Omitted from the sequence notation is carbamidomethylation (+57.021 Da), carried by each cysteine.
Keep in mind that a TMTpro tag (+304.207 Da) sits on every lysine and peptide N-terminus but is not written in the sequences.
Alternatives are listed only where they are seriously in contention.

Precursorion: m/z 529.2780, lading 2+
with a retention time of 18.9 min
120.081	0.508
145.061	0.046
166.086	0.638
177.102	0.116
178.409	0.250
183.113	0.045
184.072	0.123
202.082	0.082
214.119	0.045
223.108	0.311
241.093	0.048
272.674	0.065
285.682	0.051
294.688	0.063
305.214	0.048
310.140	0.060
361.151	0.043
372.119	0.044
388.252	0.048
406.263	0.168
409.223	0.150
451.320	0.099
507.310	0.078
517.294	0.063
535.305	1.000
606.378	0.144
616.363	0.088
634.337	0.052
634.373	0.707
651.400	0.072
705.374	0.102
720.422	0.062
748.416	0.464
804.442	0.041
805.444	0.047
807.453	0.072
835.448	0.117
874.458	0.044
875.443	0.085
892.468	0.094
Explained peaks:
mz,ion
166.086,y1
223.108,y2
310.140,y3
406.263,b1
535.305,b2
634.373,b3
748.416,b4
835.448,b5
892.468,b6
517.294,b2-H2O
616.363,b3-H2O
874.458,b6-H2O
875.443,b6-NH3
507.310,a2
606.378,a3
720.422,a4
807.453,a5
145.061,internal SG
184.072,internal NS-H2O
202.082,internal NS
214.119,internal VN
120.081,imm. F
305.214,whole tag
Best hit: TEVNSGF [firm, 99%]
Formula: C40[13C]7H73N9[15N]2O16
Calculated monoisotopic mass: 1056.5412 Da
Precursor mass error: +0.2 ppm
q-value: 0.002
Termini: one end was not made by the enzyme
Order taken from the database: none

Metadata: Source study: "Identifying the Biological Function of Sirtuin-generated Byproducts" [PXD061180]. The sample was obtained from Homo sapiens. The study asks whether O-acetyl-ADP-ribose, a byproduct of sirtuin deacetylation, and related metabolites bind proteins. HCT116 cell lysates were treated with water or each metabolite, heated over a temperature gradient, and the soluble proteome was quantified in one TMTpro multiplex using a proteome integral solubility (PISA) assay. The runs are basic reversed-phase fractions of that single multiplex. Experimental condition: strain: HCT116; material: cell lysate; extract: soluble fraction after 48-58 °C heat gradient; multiplexed treatments: water control, O-acetyl-ADP-ribose, ADP-ribose, nicotinamide, NAD, AMP (1 mM each). For digestion, trypsin was used. Acquired on Orbitrap Fusion Lumos with HCD.